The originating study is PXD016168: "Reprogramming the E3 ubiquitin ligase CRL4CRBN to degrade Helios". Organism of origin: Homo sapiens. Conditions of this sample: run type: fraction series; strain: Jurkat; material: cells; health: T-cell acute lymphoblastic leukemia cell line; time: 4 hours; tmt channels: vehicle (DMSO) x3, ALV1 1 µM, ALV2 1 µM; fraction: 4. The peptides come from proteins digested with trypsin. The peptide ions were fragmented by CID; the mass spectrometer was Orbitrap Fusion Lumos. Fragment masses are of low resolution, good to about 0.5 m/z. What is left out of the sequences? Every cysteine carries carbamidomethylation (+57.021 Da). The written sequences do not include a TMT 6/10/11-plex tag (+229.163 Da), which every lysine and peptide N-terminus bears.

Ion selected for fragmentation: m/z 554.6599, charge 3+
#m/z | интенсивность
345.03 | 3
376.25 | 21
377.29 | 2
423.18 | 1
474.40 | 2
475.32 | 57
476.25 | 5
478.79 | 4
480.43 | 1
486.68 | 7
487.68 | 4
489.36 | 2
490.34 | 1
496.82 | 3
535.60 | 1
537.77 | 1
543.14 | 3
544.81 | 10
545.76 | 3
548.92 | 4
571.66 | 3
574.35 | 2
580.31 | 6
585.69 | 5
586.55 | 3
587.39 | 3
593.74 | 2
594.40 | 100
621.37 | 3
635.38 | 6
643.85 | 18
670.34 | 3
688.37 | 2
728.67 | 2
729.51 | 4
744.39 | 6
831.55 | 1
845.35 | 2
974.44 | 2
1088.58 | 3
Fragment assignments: 376.25 = y1, 475.32 = y2, 744.39 = b4, 845.35 = b5, 1088.58 = b7, 544.81 = b7++, 594.40 = b8++, 643.85 = b9++, 670.34 = y4-H2O, 478.79 = b6-H2O++, 548.92 = parent-H2O+++, 377.29 = y1 isotope, 476.25 = y2 isotope
Candidate: WQSITENVVK (confidence 0.99)
Modified residues: only the fixed ones | Theoretical neutral mass: 1660.9554 Da | Precursor mass error: +1.5 ppm | Intensity explained: 76% | Bonds covered: 5 of 9 | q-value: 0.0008 | Source protein: Serine/threonine-protein kinase SMG1 (SMG1, Q96Q15) | Neutral mass: 1660.958 Da | Order not shown by the fragments: W1-I4, E6-N7